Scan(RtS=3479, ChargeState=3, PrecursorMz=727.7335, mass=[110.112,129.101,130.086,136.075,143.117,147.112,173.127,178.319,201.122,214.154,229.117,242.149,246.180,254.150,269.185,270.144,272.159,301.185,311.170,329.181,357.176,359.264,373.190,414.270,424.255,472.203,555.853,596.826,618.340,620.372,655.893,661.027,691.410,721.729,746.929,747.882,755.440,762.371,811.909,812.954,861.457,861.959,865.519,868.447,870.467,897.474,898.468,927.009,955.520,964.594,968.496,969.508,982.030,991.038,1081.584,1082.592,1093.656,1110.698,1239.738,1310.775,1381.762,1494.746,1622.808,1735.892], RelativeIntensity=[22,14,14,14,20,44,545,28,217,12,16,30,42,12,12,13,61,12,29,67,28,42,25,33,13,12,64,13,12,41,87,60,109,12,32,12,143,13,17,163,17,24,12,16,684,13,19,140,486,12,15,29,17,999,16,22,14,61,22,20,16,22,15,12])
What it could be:
1. SIAGIDDQAAEPIRGQTVLVK (high, 99%)
Formula: C94H161N27O32 | Calculated mass: 2180.1801 Da | Precursor error: -0.7 ppm | Explained intensity: 92% | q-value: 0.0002 | Observed mass: 2180.179 Da
Peak annotations: 991.038 y19(2+), 870.467 y16(2+), 173.127 a2, 955.520 y18(2+), 201.122 b2, 812.954 y15(2+), 755.440 y14(2+), 927.009 y17(2+), 691.410 y13(2+), 655.893 y12(2+), 329.181 b4, 555.853 y10(2+), 1110.698 y10, 272.159 b3, 661.027 y19(3+), 147.112 y1, 359.264 y3, 246.180 y2, 620.372 y11(2+), 746.929 y14-NH3(2+), 242.149 internal-IAG, 311.170 b4-H2O, 357.176 internal-AGID, 861.959 y16-NH3(2+), 1494.746 b15, 1239.738 y11, 1310.775 y12, 861.457 y16-H2O(2+), 982.030 y19-H2O(2+), 811.909 b16(2+), 229.117 internal-ID, 1622.808 b16, 129.101 y1-H2O, 130.086 y1-NH3, 424.255 b5-H2O, 472.203 internal-IDDQ, 721.729 prec-H2O(3+), 254.150 b3-H2O, 301.185 a4, 747.882 b15(2+)

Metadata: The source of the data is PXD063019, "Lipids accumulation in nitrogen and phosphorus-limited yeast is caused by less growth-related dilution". Species in the dataset: Yarrowia lipolytica and Rhodotorula toruloides. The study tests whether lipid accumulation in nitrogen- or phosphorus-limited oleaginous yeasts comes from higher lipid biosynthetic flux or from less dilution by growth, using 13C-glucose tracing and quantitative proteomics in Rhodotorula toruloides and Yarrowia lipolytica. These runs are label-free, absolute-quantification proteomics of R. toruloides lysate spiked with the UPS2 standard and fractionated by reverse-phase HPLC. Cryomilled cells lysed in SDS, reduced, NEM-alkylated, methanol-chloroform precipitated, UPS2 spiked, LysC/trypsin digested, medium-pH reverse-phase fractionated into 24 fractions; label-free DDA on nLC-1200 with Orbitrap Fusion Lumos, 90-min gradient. Sample conditions: strain: IFO0880; material: cells; method: label-free data-dependent acquisition, Orbitrap Fusion Lumos. Protein digestion was performed with trypsin. Peptide fragmentation: HCD.